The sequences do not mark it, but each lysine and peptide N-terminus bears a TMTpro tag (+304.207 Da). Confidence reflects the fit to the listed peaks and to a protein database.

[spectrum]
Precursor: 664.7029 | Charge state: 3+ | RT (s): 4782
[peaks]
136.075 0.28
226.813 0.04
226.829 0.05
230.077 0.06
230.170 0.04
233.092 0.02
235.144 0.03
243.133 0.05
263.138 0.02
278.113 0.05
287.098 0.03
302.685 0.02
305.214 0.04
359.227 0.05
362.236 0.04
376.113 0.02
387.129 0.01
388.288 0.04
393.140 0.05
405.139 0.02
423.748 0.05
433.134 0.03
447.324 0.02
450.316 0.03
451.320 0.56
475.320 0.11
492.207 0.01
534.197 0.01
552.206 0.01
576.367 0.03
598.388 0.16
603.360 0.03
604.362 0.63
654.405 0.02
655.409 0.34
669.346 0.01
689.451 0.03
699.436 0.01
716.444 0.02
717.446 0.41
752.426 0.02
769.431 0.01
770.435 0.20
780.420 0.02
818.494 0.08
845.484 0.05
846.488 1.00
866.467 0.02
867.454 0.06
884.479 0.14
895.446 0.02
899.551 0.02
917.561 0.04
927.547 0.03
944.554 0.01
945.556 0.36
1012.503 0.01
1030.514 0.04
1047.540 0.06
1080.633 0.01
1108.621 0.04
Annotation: 451.320: y1 +K | 598.388: y2 +F | 655.409: y3 +G | 770.435: y4 +D | 884.479: y5 +N | 1047.540: y6 +Y | 362.236: b1 +G | 475.320: b2 +L | 604.362: b3 +E | 717.446: b4 +L | 846.488: b5 +E | 945.556: b6 +V | 1108.621: b7 +Y | 752.426: y4-H2O | 866.467: y5-H2O | 867.454: y5-NH3 | 1030.514: y6-NH3 | 699.436: b4-H2O | 927.547: b6-H2O | 447.324: a2 | 576.367: a3 | 689.451: a4 | 818.494: a5 | 917.561: a6 | 1080.633: a7 | 230.077: internal-ND | 235.144: internal-VY-CO | 243.133: internal-LE | 263.138: internal-VY | 278.113: internal-YN | 287.098: internal-NDG | 393.140: internal-YND | 492.207: internal-VYND | 136.075: immonium Y | 305.214: tag ion
Peptide call: GLELEVYNDGFK - almost certain
Mods: only the fixed ones | Formula: C79[13C]14H144N16[15N]4O27 | Matched intensity: 89% | Cleavages seen: 11 of 11 | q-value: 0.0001 | Measured neutral mass: 1991.087 Da | Order taken from the database: none

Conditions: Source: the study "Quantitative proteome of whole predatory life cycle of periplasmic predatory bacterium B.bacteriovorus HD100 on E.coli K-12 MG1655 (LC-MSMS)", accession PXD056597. The sample derives from Bdellovibrio bacteriovorus HD100. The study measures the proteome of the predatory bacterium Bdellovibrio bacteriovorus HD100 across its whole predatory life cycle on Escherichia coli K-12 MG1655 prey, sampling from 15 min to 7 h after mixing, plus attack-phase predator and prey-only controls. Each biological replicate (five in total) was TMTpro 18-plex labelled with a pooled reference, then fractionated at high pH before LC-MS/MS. Experimental condition: strain: HD100 and K-12 MG1655; material: cell pellet; genotype: wild type; medium: Ca/HEPES buffer. Digestion: trypsin. For these measurements the instrument was Orbitrap Fusion Lumos.